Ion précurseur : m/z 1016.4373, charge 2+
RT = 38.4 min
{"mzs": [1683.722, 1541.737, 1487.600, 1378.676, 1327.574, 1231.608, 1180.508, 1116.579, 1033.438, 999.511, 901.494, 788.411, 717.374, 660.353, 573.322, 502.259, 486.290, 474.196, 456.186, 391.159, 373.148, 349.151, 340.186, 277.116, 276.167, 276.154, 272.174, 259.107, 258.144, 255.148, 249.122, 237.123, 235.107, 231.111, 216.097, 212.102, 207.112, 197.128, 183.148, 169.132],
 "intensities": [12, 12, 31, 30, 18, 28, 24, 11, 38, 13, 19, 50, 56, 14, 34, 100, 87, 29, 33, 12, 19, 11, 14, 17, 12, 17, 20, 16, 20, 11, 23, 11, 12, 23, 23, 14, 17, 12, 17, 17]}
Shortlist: {"AYNPVC(+57.02)FFGTEEDPETR": 0.99}
Modifications: carbamidomethylation on C6; Molecular formula: C89H126N22O31S; Theoretical neutral mass: 2030.8680 Da; Backbone bonds with an ion: 8 of 16; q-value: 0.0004; Source protein: Virulence factor family protein (Fjoh_3189, A5FF16); Species: Flavobacterium johnsoniae; Precursor neutral mass: 2030.860 Da; Order not shown by the fragments: A1-Y2, P4-V5, G9-D13, P14-E15, T16-R17
Ion assignments: 207.112 is a2, 235.107 is b2, 276.167 is y2, 349.151 is b3, 502.259 is y4, 1033.438 is y9, 1180.508 is y10, 1327.574 is y11, 1487.600 is y12, 1683.722 is y14
Likely also present: EFNTYFDNTLAGSSPIEK, 2+, precursor 1016.97. Ions: 276.154 is y2, 277.116 is b2, 391.159 is b3, 486.290 is y4, 573.322 is y5, 660.353 is y6, 717.374 is y7, 788.411 is y8, 901.494 is y9, 1116.579 is y11, 1231.608 is y12, 1378.676 is y13, 1541.737 is y14

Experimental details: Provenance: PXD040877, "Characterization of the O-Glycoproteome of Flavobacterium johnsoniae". Organism: Flavobacterium johnsoniae UW101. Digestion of the proteins employed trypsin. Instrument for these spectra: Orbitrap Fusion Lumos.